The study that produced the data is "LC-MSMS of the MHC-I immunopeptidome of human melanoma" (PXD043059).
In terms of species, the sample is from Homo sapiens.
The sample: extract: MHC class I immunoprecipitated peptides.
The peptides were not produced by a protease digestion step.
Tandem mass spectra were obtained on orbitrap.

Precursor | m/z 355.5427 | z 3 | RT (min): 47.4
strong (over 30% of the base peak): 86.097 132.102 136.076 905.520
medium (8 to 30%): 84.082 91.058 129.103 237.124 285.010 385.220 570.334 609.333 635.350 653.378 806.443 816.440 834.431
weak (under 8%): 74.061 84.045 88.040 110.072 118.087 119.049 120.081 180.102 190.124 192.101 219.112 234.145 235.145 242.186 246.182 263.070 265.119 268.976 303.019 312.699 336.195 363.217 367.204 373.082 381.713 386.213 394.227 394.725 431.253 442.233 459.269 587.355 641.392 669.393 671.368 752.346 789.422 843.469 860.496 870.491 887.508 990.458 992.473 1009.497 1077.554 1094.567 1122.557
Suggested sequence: RIDGKTYVI
Estimated confidence: almost certain, 99%
PTMs: none; Formula: C48H81N13O14; Mass error: +3.4 ppm; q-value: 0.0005; Protein match: Interferon-induced, double-stranded RNA-activated protein kinase (EIF2AK2, P19525); Protein's organism: Homo sapiens; Observed mass: 1063.606 Da; Order not fixed by the main ion series: R1-D3
Peak labels:
74.061: immonium T
84.082: immonium K-NH3
86.097: immonium L/I
88.040: immonium D
132.102: y1
136.076: immonium Y
237.124: internal-TY-CO
265.119: internal-TY
336.195: b6²⁺
367.204: b3-H2O
385.220: b3
394.227: y3
442.233: b4
570.334: b5
653.378: b6-H2O
816.440: b7-H2O
834.431: b7